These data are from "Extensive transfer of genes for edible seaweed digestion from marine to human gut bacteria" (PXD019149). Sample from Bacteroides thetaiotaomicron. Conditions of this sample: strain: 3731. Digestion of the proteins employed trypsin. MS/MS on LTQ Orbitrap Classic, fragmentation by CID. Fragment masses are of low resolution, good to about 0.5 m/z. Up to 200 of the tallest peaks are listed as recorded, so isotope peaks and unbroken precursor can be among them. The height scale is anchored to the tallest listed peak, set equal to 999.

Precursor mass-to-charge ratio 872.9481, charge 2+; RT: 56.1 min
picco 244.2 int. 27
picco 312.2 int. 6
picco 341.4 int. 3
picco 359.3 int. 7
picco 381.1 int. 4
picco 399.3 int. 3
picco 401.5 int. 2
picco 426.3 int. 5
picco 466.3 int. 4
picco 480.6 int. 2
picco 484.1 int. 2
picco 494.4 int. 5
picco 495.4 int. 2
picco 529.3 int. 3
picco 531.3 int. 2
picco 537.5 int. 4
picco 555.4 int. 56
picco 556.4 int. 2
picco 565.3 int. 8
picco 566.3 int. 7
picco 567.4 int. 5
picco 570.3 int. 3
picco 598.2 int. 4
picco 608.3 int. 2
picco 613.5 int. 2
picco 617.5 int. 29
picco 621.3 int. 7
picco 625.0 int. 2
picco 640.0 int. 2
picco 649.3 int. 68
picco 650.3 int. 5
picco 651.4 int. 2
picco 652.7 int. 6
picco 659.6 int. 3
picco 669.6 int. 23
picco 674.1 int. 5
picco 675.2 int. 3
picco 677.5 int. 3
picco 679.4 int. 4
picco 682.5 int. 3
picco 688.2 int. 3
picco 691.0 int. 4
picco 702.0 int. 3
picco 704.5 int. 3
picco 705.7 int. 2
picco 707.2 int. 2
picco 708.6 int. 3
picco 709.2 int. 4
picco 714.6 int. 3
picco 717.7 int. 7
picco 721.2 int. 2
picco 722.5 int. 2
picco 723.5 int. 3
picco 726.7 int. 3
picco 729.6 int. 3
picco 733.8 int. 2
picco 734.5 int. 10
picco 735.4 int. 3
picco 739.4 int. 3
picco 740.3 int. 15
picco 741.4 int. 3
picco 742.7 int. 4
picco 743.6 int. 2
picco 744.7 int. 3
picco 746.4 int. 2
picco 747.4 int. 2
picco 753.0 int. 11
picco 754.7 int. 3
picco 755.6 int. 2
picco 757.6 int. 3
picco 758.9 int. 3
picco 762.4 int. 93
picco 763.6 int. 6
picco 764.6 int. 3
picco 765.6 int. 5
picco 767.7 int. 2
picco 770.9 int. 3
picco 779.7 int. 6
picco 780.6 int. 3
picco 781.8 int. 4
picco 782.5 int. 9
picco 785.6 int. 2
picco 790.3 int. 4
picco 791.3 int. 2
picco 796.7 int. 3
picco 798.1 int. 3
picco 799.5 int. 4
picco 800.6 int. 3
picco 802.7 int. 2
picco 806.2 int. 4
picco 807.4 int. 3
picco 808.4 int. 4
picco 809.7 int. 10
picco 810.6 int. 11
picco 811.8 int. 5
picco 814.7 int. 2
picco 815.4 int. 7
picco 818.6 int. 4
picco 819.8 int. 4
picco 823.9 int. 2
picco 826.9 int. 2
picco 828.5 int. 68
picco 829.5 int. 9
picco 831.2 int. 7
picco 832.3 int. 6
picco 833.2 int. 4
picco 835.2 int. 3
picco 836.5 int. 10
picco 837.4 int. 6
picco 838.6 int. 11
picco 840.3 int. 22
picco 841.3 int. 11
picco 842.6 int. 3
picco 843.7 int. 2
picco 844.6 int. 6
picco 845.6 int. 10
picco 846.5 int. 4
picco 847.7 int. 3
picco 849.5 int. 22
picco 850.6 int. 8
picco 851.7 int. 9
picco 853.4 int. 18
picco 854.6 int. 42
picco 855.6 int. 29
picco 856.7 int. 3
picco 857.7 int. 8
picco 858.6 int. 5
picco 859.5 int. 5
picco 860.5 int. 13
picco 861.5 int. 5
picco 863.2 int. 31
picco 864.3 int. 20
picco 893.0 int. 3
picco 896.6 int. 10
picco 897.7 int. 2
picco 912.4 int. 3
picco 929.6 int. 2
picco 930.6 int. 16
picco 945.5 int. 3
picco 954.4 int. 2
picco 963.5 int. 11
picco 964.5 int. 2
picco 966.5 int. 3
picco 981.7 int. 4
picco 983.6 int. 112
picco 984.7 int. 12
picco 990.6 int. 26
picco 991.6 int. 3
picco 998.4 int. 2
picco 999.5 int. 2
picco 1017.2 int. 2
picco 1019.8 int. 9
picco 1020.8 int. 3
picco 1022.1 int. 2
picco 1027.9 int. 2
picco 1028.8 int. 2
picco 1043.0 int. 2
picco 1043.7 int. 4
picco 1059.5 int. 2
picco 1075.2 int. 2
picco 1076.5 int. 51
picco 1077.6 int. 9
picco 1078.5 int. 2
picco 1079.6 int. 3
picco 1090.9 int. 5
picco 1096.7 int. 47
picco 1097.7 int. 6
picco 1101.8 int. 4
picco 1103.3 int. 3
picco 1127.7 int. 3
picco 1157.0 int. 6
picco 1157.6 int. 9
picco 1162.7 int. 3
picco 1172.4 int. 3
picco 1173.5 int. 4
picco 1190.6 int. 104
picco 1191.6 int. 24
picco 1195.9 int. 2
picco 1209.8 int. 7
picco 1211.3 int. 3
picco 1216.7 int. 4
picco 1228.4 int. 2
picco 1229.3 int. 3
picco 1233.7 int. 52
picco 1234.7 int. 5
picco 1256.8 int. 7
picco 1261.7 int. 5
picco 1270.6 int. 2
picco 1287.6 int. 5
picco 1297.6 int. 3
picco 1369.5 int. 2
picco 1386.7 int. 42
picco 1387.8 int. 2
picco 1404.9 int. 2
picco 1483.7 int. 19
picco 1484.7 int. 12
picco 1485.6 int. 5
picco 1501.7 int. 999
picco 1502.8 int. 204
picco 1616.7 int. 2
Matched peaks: 244.2 is y2+ +PK; 555.4 is y5+ +PVD; 669.6 is y6+ +N; 983.6 is y9+ +SNL; 1096.7 is y10+ +I; 1233.7 is y11+ +H; 617.5 is y11++; 649.3 is b6+; 762.4 is b7+ +I; 849.5 is b8+ +S; 1076.5 is b10+ +NL; 1190.6 is b11+ +N; 1386.7 is b13+ +PV; 1501.7 is b14+ +D; 556.4 is y5+ M+1; 650.3 is b6+ M+1; 763.6 is b7+ M+1; 850.6 is b8+ M+1; 984.7 is y9+ M+1; 1077.6 is b10+ M+1; 1097.7 is y10+ M+1; 1191.6 is b11+ M+1; 1234.7 is y11+ M+1; 1387.8 is b13+ M+1; 1502.8 is b14+ M+1
Sequences that fit:
#1 [-17.0265]-QEASIHISNLNPVDPK [99%]
Monoisotopic mass: 1743.8792 Da; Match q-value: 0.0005; From protein: Large ribosomal subunit protein uL24 (rplX, Q8A487); Protein positions: 62-77; Residues the ladder does not order: Q1-I5, N9-L10, P12-V13, P15-K16